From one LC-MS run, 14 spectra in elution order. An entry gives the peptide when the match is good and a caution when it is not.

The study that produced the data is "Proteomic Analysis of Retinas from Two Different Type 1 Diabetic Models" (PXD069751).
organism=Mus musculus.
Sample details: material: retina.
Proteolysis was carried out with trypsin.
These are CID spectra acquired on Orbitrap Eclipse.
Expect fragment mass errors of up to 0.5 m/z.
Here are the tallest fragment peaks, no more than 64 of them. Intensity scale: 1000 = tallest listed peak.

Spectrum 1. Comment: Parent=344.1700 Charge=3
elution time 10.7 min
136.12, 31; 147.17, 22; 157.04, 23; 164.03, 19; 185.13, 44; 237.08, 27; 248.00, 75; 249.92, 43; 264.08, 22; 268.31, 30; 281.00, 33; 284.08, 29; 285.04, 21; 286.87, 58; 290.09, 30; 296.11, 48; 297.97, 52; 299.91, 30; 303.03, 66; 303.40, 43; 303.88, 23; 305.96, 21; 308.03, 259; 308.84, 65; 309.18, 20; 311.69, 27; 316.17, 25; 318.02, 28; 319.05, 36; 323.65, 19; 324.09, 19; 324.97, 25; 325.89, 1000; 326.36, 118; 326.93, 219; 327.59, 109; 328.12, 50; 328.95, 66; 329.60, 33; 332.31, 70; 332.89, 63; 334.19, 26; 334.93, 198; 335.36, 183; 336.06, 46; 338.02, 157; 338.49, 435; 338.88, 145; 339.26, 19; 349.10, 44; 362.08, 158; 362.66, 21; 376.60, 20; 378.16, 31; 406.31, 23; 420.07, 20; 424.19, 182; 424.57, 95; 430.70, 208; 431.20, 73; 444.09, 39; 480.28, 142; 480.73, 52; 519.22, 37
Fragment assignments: y1+ at 147.17, y3+ at 349.10, y6++ at 362.08, y7++ at 430.70, y8++ at 480.28, b3+ at 308.03, b5+ at 519.22, precursor-H2O+++ at 338.49, imm(Y) at 136.12
Proposed sequence: AVHPNYSDK - confident
Formula: C45H67N13O15 | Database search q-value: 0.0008 | Termini: one end was not made by the enzyme

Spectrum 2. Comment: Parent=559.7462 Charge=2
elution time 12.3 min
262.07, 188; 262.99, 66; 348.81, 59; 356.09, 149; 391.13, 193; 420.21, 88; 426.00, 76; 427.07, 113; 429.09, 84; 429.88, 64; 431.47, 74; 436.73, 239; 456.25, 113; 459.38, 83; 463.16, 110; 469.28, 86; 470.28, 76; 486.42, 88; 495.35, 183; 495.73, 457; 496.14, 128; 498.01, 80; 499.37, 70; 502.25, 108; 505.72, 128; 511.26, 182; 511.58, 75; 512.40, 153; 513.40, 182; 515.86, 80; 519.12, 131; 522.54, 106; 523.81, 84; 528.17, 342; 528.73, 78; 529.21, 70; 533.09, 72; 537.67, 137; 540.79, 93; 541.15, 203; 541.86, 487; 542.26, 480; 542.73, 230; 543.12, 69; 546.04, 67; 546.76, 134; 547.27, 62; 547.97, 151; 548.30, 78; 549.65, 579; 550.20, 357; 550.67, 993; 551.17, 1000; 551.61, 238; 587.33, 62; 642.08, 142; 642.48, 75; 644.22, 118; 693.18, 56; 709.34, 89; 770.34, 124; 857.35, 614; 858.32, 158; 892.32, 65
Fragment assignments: y3+ at 356.09, y4+ at 427.07, y6+ at 642.08, y7+ at 770.34, y8+ at 857.35, y8++ at 429.09, y9++ at 486.42, b2+ at 262.07, b8+ at 892.32, b5-H2O+ at 546.04, precursor-H2O++ at 551.17, y8+ 13C at 858.32
Proposed sequence: FNSQSQAEAH - confident
Formula: C46H67N15O18 | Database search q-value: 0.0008 | Termini: one end was not made by the enzyme

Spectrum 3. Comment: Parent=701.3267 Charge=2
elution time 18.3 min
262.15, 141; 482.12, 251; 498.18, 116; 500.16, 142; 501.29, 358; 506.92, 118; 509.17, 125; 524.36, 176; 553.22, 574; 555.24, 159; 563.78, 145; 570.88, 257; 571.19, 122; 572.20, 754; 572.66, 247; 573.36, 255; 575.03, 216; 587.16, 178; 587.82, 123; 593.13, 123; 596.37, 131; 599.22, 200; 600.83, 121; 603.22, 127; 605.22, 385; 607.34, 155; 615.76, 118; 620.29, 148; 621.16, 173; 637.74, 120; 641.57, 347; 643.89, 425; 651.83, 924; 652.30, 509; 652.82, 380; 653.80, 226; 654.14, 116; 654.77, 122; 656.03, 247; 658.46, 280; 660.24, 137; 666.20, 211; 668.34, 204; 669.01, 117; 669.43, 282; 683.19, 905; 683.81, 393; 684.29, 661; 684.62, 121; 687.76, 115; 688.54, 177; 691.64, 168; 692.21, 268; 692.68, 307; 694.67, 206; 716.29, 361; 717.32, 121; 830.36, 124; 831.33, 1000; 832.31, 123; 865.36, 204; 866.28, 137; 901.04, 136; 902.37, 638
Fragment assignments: y2+ at 262.15, y5+ at 501.29, y6+ at 572.20, y8+ at 716.29, y9+ at 831.33, y10+ at 902.37, b4+ at 500.16, b5+ at 571.19, b8+ at 830.36, y6-NH3+ at 555.24, b4-H2O+ at 482.12, b5-H2O+ at 553.22, b6-H2O+ at 668.34, precursor-H2O++ at 692.68, y8+ 13C at 717.32, y9+ 13C at 832.31
Proposed sequence: EELQAN(deam)GSAPAADK - tentative

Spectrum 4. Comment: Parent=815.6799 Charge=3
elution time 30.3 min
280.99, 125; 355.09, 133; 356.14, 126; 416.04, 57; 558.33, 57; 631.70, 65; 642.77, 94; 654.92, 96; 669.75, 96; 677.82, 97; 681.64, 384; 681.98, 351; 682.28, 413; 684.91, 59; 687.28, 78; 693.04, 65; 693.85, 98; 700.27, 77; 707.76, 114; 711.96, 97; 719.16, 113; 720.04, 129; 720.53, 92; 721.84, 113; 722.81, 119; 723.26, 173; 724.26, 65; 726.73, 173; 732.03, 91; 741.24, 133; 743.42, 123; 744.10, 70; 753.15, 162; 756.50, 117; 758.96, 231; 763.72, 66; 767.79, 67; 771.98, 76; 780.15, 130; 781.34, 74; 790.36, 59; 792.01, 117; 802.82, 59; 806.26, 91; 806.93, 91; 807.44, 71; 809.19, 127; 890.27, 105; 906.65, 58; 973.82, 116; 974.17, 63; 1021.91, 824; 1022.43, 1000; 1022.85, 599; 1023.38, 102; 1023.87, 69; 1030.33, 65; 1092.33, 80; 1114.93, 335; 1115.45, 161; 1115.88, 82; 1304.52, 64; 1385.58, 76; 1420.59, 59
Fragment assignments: y11++ at 642.77, y12++ at 707.76, y18++ at 973.82, y19++ at 1022.43, y19+++ at 681.64, y21++ at 1114.93
Proposed sequence: SEGEPCGDEGAEAPVEGDIHYQR - tentative

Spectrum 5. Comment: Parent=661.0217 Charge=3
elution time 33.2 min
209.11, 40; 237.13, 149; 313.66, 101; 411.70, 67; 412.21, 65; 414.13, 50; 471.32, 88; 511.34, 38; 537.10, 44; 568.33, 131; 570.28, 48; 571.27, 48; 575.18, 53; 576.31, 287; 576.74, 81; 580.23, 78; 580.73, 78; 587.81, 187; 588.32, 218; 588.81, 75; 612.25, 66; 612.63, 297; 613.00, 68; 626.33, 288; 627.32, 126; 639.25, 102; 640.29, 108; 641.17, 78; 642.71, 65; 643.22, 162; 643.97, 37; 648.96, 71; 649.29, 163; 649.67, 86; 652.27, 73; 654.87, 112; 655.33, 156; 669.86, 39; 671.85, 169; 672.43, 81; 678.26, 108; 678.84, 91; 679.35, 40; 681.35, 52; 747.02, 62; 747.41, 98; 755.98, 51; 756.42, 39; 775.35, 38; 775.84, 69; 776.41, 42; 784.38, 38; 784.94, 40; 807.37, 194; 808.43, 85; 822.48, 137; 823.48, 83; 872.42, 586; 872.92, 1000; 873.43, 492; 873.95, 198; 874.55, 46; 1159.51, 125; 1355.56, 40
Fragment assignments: y6+ at 626.33, y6++ at 313.66, y8+ at 822.48, y8++ at 411.70, y12++ at 588.32, y14++ at 671.85, y16++ at 755.98, y17++ at 784.38, b5+ at 414.13, b6+ at 471.32, b7+ at 568.33, b8+ at 639.25, b10+ at 807.37, b14+ at 1159.51, b14++ at 580.23, b16+ at 1355.56, b16++ at 678.26, y16-H2O++ at 747.02, precursor-H2O+++ at 655.33, y6+ 13C at 627.32, b10+ 13C at 808.43, y8+ 13C at 823.48
Proposed sequence: GAPSTGPAPAPGPTPVPASVPR - fairly confident
Formula: C88H141N25O27 | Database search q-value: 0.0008

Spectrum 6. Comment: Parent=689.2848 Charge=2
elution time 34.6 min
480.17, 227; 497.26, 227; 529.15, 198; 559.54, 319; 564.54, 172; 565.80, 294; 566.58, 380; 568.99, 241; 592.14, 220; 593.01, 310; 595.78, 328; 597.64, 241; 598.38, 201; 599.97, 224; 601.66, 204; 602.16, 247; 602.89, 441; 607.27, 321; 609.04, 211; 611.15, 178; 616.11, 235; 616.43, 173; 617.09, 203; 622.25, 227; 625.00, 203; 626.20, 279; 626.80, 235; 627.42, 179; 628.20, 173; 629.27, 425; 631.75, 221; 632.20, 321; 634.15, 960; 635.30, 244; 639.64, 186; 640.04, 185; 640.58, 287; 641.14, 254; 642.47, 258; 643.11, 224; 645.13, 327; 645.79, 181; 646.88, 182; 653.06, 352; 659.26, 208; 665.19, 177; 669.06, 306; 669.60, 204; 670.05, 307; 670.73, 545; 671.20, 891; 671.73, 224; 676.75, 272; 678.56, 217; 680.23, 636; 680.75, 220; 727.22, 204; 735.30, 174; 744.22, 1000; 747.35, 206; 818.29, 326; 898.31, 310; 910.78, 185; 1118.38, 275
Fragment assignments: y4+ at 480.17, y5+ at 643.11, y6+ at 744.22, y9+ at 1118.38, b6+ at 634.15, b7+ at 735.30, b8+ at 898.31, y6-NH3+ at 727.22, b6-H2O+ at 616.11, precursor-H2O++ at 680.23, b6+ 13C at 635.30
Proposed sequence: SATPNYTYSNEM - doubtful

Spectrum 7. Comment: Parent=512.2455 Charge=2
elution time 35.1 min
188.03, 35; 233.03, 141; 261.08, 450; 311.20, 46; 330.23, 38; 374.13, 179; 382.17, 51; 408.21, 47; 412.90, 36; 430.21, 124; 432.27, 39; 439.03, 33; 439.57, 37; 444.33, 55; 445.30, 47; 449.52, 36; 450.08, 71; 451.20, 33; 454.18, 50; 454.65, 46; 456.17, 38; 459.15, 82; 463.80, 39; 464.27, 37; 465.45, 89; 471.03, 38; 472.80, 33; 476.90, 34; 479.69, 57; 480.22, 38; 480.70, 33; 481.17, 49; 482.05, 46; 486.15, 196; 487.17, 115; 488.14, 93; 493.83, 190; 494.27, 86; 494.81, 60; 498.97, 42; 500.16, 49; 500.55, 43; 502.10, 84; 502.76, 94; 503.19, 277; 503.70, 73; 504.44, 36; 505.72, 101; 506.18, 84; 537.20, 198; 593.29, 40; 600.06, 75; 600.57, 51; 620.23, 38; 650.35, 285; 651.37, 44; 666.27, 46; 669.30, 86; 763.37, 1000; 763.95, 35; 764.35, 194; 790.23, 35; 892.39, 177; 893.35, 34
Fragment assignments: y4+ at 408.21, y5+ at 537.20, y6+ at 650.35, y7+ at 763.37, y7++ at 382.17, y8+ at 892.39, b2+ at 261.08, b3+ at 374.13, b7+ at 790.23, a2+ at 233.03, precursor-H2O++ at 503.19, y6+ 13C at 651.37, y8+ 13C at 893.35
Proposed sequence: MELLECASK - confident
Formula: C42H74N10O15S2 | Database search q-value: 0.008 | Protein: Retinoschisin (Rs1, Q9Z1L4)

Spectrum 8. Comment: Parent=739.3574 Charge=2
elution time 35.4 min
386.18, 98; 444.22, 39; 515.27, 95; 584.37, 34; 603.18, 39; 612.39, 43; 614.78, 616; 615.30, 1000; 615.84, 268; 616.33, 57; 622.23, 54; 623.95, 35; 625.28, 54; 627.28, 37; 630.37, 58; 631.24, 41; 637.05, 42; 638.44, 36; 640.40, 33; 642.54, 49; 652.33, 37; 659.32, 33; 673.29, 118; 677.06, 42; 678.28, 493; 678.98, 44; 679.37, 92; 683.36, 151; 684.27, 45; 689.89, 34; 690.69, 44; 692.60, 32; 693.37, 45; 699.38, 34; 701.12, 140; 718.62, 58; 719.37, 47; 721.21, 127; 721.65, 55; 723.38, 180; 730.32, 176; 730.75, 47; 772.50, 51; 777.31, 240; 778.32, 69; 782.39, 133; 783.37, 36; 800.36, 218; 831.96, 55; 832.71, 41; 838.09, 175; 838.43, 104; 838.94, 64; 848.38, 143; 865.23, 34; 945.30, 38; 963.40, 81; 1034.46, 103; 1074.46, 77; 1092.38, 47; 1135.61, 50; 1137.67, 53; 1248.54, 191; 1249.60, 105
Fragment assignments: y3+ at 386.18, y4+ at 515.27, y5+ at 678.28, y6+ at 777.31, y7+ at 848.38, y8+ at 1034.46, y9+ at 1135.61, y11+ at 1249.60, y12++ at 689.89, b5+ at 444.22, b6+ at 630.37, b8+ at 800.36, b9+ at 963.40, b10+ at 1092.38, b11+ at 1248.54, b7-H2O+ at 683.36, b8-H2O+ at 782.39, b10-H2O+ at 1074.46, a7+ or b12++ at 673.29, precursor-H2O++ at 730.32, b7-H2O+ 13C at 684.27, y6+ 13C at 778.32, b8-H2O+ 13C at 783.37
Proposed sequence: VEGGTWAVYERPN - confident
Formula: C66H96N18O21 | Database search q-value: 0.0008 | Protein: Gamma-crystallin S (Crygs, O35486) | Termini: one end was not made by the enzyme

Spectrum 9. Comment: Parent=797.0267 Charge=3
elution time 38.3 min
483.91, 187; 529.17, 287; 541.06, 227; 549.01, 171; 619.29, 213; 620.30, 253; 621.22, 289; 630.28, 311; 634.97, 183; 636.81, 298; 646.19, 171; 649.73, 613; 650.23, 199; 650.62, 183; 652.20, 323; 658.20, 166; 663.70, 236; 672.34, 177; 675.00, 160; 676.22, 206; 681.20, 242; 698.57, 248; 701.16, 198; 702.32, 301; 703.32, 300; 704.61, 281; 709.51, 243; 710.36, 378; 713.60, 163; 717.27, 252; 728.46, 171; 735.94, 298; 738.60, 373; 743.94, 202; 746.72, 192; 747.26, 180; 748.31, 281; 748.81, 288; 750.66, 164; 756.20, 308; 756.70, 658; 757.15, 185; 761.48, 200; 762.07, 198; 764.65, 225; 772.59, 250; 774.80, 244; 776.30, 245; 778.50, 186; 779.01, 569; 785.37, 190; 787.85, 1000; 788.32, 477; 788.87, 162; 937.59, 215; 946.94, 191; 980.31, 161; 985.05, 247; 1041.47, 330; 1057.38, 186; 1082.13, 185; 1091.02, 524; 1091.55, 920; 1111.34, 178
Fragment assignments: y10+ at 1057.38, y13++ at 649.73, y15++ at 756.70, y16++ at 785.37, b11+ at 1091.55, b21++ at 1041.47, b22++ at 1091.02
Proposed sequence: TLSQSSESGTLPSGPPGHTMEVSC - leaning

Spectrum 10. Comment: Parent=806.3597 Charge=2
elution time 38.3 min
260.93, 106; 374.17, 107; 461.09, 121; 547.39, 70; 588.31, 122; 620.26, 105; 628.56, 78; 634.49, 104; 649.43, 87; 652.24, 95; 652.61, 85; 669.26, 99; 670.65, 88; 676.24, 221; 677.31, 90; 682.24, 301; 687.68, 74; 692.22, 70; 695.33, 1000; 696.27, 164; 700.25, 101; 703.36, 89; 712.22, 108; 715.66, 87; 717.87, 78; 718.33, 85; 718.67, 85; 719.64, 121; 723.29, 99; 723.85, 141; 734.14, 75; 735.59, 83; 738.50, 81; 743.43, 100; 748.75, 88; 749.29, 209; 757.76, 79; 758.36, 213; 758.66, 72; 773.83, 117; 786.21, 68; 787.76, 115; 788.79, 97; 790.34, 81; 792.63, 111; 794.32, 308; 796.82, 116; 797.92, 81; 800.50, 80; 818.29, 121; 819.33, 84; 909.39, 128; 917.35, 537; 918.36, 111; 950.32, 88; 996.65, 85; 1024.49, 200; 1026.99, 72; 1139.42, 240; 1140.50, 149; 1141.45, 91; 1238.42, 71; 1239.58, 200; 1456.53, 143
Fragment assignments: y6+ at 695.33, y7+ at 794.32, y8+ at 909.39, y9+ at 1024.49, y10+ at 1139.42, y11+ at 1238.42, y12++ at 676.24, b2+ at 260.93, b3+ at 374.17, b5+ at 588.31, b6+ at 703.36, b7+ at 818.29, b8+ at 917.35, b13+ at 1456.53, a7+ at 790.34, y6+ 13C at 696.27, b8+ 13C at 918.36, y10+ 13C at 1140.50
Proposed sequence: MEIVDDDVPSFHAH - confident
Formula: C70H102N18O24S | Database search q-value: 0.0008 | Protein: Beta-crystallin B2 (Crybb2, P62696) | Termini: one end was not made by the enzyme

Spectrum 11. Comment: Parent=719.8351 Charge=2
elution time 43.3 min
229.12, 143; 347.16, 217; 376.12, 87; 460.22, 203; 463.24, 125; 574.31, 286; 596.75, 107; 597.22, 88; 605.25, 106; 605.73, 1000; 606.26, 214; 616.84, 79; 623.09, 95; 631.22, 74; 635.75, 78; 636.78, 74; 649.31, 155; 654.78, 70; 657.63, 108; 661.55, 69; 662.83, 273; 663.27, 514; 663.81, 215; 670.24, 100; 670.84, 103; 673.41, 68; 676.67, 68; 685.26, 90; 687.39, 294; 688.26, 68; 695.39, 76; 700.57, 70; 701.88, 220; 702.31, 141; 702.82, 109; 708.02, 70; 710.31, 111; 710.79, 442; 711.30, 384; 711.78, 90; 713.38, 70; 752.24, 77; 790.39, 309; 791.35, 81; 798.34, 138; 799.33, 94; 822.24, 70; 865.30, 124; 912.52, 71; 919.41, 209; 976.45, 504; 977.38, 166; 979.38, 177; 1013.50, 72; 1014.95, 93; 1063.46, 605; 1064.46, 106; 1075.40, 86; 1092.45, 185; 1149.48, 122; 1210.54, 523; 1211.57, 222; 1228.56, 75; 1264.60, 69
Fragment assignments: y3+ at 347.16, y4+ at 460.22, y5+ at 574.31, y6+ at 687.39, y7+ at 790.39, y8+ at 919.41, y9+ at 976.45, y10+ at 1063.46, y11+ at 1210.54, y11++ at 605.73, b2+ at 229.12, b3+ at 376.12, b4+ at 463.24, b6+ at 649.31, b7+ at 752.24, b8+ at 865.30, b9+ at 979.38, b10+ at 1092.45, b11+ at 1149.48, b12+ at 1264.60, b6-H2O+ at 631.22, b10-NH3+ at 1075.40, precursor-H2O++ at 710.79, y6+ 13C at 688.26, y7+ 13C at 791.35, y9+ 13C at 977.38, y10+ 13C at 1064.46, y11+ 13C at 1211.57
Proposed sequence: VEFSGECLNLGDR - confident
Formula: C60H95N17O22S | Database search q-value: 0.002 | Protein: Beta-crystallin B1 (Crybb1, Q9WVJ5)

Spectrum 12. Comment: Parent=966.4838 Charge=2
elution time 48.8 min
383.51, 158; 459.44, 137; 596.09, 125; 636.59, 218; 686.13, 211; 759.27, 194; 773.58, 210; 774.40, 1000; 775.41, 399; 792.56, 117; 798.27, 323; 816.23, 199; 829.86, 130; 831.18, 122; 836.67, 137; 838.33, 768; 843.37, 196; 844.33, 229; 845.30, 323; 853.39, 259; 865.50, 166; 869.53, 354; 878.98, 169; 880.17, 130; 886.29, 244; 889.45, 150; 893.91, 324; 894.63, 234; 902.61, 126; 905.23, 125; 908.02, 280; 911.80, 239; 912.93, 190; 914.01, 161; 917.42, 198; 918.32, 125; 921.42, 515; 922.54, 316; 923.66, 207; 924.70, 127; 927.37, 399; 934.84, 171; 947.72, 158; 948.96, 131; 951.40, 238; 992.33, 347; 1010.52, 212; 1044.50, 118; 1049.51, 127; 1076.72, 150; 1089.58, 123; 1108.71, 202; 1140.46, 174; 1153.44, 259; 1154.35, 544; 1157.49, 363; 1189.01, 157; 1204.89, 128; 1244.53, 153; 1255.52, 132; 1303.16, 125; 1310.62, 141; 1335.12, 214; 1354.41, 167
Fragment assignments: y6+ at 792.56, y7+ at 921.42, y8+ at 992.33, y9+ at 1089.58, b8+ at 843.37, b11+ at 1140.46, y6-H2O+ at 774.40, y6-H2O+ 13C at 775.41, y7+ 13C at 922.54
Proposed sequence: PVVSPEYAPAEC(cam)LQLMK - leaning

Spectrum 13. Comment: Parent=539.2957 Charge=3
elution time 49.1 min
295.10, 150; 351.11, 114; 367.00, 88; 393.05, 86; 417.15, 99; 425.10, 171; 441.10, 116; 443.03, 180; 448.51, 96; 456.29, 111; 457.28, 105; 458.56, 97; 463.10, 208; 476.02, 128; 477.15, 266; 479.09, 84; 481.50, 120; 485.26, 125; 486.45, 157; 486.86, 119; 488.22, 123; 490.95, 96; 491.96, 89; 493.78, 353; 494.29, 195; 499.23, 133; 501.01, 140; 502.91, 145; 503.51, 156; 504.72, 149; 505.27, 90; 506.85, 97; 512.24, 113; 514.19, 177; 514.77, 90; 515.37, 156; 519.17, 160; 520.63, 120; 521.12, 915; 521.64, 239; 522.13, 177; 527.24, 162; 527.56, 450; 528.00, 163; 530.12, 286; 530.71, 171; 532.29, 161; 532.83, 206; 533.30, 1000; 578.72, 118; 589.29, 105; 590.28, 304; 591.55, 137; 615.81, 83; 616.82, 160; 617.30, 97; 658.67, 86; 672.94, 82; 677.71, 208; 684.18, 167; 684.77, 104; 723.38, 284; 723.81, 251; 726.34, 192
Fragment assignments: y4+ at 477.15, y5+ at 590.28, y9++ at 493.78, y13++ at 672.94, y14++ at 723.38, precursor-H2O+++ at 533.30
Proposed sequence: AVTISGTPDAIIQCVK - leaning

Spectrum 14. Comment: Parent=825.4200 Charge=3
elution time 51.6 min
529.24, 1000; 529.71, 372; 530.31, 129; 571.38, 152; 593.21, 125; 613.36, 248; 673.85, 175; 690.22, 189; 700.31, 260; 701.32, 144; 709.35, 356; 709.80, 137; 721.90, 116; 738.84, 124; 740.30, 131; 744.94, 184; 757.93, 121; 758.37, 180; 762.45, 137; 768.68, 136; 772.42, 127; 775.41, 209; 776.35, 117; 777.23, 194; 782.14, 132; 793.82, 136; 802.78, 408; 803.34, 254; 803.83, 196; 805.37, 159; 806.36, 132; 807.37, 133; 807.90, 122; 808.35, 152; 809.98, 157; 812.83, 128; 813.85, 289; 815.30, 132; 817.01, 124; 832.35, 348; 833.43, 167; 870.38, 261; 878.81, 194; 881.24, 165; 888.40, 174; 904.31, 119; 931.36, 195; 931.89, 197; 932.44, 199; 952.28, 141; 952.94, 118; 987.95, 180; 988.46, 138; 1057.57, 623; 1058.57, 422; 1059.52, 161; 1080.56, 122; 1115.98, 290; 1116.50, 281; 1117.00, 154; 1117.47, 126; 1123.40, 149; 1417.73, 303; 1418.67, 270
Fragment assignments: y6+ at 571.38, y8+ at 775.41, y9+ at 832.35, y12+ at 1057.57, y12++ at 529.24, y14++ at 593.21, y18++ at 802.78, y20++ at 888.40, y22++ at 987.95, b6+ at 613.36, b14++ at 673.85, b15+ at 1417.73, b15++ at 709.35, b16++ at 757.93, b21++ at 952.94, b24++ at 1080.56, b25++ at 1115.98, y8+ 13C at 776.35, y9+ 13C at 833.43, y12+ 13C at 1058.57, b15+ 13C at 1418.67
Proposed sequence: VCSPIISGLYQGAGAPGAGGFGAQAPK - fairly confident
Formula: C110H172N30O33S | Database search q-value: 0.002